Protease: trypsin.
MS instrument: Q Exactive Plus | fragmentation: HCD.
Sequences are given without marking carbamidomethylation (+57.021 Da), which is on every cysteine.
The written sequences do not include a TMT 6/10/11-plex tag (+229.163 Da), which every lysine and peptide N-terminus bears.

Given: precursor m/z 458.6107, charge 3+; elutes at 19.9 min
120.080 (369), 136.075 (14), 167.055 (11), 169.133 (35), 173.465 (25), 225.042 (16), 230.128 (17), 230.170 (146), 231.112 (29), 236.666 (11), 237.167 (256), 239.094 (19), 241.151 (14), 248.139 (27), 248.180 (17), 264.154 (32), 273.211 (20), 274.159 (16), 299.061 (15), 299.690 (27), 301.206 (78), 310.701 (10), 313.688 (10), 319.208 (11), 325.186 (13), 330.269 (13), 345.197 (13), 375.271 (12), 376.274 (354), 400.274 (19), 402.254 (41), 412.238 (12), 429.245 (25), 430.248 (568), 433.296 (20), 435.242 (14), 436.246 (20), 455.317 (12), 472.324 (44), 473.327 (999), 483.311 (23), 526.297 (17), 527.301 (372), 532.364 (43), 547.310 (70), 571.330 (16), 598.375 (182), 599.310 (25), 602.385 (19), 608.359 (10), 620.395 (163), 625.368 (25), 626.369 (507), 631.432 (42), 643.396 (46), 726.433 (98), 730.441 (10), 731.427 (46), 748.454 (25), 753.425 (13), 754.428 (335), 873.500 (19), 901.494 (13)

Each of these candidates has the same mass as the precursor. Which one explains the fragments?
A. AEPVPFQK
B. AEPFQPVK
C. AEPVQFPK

The answer is C. Matched b and y ions by option: 6 for A, 4 for B and 12 for C.

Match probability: 99%
Peaks accounted for:
473.327 → y_2
430.248 → b_2
626.369 → b_4
527.301 → b_3
120.080 → imm F
376.274 → y_1
754.428 → b_5
237.167 → y_2++
598.375 → a_4
620.395 → y_3
230.170 → intact tag
726.433 → a_5
301.206 → b_1
731.427 → y_4-NH3
402.254 → a_2
748.454 → y_4
273.211 → a_1
602.385 → y_3-H2O
873.500 → a_6
901.494 → b_6
325.186 → int PVQ
412.238 → b_2-H2O
455.317 → y_2-H2O
730.441 → y_4-H2O
310.701 → y_3++
608.359 → b_4-H2O